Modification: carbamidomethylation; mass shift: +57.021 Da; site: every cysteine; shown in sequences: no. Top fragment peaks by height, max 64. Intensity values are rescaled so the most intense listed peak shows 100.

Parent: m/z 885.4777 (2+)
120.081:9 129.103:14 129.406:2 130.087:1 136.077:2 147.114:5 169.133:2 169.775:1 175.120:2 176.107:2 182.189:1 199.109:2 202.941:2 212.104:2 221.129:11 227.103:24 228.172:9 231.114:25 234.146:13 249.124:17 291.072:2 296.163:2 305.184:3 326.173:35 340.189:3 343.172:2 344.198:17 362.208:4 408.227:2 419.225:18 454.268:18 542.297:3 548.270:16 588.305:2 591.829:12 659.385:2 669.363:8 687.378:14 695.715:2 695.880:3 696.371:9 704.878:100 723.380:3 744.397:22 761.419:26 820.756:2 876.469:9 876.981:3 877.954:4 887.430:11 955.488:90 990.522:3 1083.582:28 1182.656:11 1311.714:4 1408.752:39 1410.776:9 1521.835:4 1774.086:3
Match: FTLPEVKPNPVEGGASK (99%)
Formula: C80H128N20O25 | Calculated monoisotopic mass: 1768.9359 Da | Mass error: +2.8 ppm | Bond coverage: 13 of 16 | Order not shown by the fragments: F1-T2, P8-N9, P10-V11
Ion assignments:
y1 147.114
y2 234.146
y3 305.184
y5 419.225
y6 548.270
y8 744.397
y10 955.488
y11 1083.582
y11²⁺ 542.297
y12 1182.656
y12²⁺ 591.829
y13 1311.714
y15 1521.835
y15²⁺ 761.419
b2 249.124
b3 362.208
b5 588.305
b6 687.378
b13 1408.752
b13²⁺ 704.878
y1-H2O 129.103
y1-NH3 130.087
b2-H2O 231.114
b3-H2O 344.198
b6-H2O 669.363
b13-H2O²⁺ 695.880
b13-NH3²⁺ 696.371
a2 221.129
parent-H2O²⁺ 876.469
internal PE-CO 199.109
internal PN 212.104
internal PE 227.103
internal VK 228.172
internal PEV 326.173
internal LPE 340.189
internal PNPV 408.227
internal PEVK 454.268
imm F 120.081

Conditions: The sample material stems from Homo sapiens. Fragmentation | HCD.